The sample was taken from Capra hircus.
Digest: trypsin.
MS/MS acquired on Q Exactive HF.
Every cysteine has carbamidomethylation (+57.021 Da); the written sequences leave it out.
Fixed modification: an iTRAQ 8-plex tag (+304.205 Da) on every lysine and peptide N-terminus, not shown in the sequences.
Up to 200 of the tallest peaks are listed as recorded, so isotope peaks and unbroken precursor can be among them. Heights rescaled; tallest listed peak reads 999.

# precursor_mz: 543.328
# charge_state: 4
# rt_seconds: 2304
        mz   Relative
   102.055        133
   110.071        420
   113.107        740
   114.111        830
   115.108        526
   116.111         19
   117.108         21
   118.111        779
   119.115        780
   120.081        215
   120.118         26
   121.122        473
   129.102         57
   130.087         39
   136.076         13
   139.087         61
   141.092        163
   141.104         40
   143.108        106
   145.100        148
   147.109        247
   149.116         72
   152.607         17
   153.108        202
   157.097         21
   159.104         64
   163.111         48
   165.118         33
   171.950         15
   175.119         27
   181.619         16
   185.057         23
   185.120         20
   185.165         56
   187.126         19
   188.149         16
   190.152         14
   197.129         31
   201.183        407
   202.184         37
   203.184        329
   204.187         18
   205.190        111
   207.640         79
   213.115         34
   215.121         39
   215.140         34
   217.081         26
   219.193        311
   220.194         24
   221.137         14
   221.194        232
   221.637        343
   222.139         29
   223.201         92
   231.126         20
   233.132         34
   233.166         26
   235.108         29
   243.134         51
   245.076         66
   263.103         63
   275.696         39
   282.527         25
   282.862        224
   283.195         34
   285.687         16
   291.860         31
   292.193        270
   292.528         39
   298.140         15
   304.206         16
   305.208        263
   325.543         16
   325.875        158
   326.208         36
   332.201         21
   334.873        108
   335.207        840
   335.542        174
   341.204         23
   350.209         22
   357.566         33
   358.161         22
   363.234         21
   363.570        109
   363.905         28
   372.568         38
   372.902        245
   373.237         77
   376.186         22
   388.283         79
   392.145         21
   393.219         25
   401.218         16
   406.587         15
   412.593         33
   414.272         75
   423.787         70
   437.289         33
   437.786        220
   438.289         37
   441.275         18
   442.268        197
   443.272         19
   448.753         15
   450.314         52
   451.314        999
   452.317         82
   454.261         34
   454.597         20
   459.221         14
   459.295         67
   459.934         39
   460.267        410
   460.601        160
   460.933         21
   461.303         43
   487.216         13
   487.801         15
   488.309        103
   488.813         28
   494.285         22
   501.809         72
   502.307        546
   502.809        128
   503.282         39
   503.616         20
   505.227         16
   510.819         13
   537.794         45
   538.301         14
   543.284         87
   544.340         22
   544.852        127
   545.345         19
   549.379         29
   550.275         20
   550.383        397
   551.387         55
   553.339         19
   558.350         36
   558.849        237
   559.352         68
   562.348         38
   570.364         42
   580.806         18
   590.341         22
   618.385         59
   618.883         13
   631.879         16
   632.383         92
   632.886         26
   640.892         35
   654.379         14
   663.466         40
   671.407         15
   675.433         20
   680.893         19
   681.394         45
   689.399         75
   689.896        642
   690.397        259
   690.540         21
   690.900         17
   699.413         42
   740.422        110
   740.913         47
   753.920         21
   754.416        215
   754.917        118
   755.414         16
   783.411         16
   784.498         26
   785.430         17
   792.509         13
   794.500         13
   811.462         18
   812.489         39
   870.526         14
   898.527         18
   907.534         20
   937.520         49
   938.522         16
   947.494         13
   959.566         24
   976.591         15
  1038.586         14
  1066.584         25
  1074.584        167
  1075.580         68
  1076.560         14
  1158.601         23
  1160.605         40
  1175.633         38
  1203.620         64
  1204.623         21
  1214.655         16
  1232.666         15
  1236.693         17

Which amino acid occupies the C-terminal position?
Lysine, written K.

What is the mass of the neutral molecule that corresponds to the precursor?
Mass (neutral) 2169.283 Da, computed as (m/z − 1.00728) × 4.

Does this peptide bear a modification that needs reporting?
Nope.

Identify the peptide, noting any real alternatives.
HKELFDELVK (confidence 0.99)

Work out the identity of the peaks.
imm. E	102.055
imm. H	110.071
reporter ion	113.107
reporter ion	114.111
reporter ion	115.108
reporter ion	116.111
reporter ion	117.108
reporter ion	118.111
reporter ion	119.115
reporter ion	120.118
reporter ion	121.122
internal DE-CO	217.081
b1^2	221.637
b1^2 13C	222.139
internal FD-CO	235.108
internal EL	243.134
internal DE	245.076
internal FD	263.103
y2^2	275.696
b2^3	292.193
b2^3 13C	292.528
intact tag	305.208
b3^3	335.207
b3^3 13C	335.542
internal DEL	358.161
b4^3	372.902
b4^3 13C	373.237
internal LFD	376.186
internal FDE	392.145
a1	414.272
b2^2	437.786
b2^2 13C	438.289
b1	442.268
b1 13C	443.272
y1	451.314
y1 13C	452.317
b6^3	460.267
b6^3 13C	460.601
b6^3 13C2	460.933
b3^2	502.307
b3^2 13C	502.809
b7^3	503.282
b7^3 13C	503.616
internal ELFD	505.227
internal KE-H2O	544.340
y2	550.383
y2 13C	551.387
b4^2	558.849
b4^2 13C	559.352
internal KE	562.348
b5^2	632.383
b5^2 13C	632.886
y3	663.466
internal KEL	675.433
b6-H2O^2	680.893
b6^2	689.896
b6^2 13C	690.397
b6^2 13C2	690.900
b7^2	754.416
b7^2 13C	754.917
b7^2 13C2	755.414
y4	792.509
y5	907.534

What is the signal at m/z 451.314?
What appears at m/z 451.314 is y1, namely the last residue (K), charge 1+.

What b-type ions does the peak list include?
b1, b2, b3, b4, b5, b6 and b7.

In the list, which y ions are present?
y1, y2, y3, y4 and y5.